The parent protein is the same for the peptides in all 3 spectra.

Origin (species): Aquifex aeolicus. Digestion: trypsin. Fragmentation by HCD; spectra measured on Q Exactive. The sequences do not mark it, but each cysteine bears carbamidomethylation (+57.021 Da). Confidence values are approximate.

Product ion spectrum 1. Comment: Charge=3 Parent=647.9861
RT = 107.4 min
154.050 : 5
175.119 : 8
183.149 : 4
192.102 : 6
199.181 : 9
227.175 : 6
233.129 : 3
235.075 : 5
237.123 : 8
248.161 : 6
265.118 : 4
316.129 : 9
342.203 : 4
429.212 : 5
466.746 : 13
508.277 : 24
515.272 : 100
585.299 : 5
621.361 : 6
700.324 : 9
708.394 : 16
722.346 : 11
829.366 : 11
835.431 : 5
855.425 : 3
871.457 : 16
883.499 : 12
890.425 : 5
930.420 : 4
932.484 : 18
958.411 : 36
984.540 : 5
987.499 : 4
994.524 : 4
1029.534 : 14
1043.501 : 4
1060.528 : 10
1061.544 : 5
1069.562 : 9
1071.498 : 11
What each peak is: y2 (248.161); y4 (508.277); y5 (621.361); y6 (708.394); y7 (871.457); y8 (984.540); b5 (585.299); b6 (700.324); b7 (829.366); b8 (958.411); b9 (1071.498); a8 (930.420); a9 (1043.501)
Peptide matches:
1) RGEIEDEELYSLPYTK (99%)

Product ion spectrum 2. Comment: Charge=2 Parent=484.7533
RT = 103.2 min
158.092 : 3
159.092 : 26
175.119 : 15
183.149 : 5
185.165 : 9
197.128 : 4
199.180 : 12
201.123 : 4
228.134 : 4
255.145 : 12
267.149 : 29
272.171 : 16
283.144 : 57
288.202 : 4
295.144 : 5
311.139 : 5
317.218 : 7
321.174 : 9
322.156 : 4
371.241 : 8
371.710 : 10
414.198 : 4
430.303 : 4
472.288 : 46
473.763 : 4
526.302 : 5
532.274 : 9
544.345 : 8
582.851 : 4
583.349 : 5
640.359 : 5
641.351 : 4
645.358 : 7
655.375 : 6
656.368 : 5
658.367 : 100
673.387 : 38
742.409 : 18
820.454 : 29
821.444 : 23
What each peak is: y1 (175.119); y2 (272.171); y3 (371.241); y4 (472.288); y5 (658.367); b2 (311.139); y1-17 (158.092); y2-17 (255.145); y4-17^2 (228.134); y5-18 (640.359); y5-17^2 (321.174); a2 (283.144); internal VP (197.128); internal TV (201.123); immonium W (159.092)
Peptide matches:
1) FYWTVPR (99%)

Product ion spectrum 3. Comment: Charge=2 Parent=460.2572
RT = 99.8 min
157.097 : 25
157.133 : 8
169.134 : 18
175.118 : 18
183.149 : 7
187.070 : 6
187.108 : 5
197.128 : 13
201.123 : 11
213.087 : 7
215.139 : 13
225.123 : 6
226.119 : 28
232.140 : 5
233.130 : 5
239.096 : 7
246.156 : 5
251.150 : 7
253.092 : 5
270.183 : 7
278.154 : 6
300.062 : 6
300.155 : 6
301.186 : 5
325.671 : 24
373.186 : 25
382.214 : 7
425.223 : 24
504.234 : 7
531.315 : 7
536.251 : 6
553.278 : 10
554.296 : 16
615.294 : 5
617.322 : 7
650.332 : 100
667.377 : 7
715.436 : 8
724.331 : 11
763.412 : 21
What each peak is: y2 (278.154); y3 (425.223); y4 (553.278); y5 (650.332); y5^2 (325.671); y6 (763.412); y6^2 (382.214); b2 (157.097); b3 (270.183); y4-17 (536.251); internal PQ (226.119); internal PQF (373.186)
Peptide matches:
1) GVLPQFMK (99%)

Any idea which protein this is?
Flavin-dependent thymidylate synthase (thyX, O66883).

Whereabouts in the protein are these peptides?
RGEIEDEELYSLPYTK (119-134), GVLPQFMK (260-267), FYWTVPR (270-276).

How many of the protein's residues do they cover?
31 of its 317 residues (10%).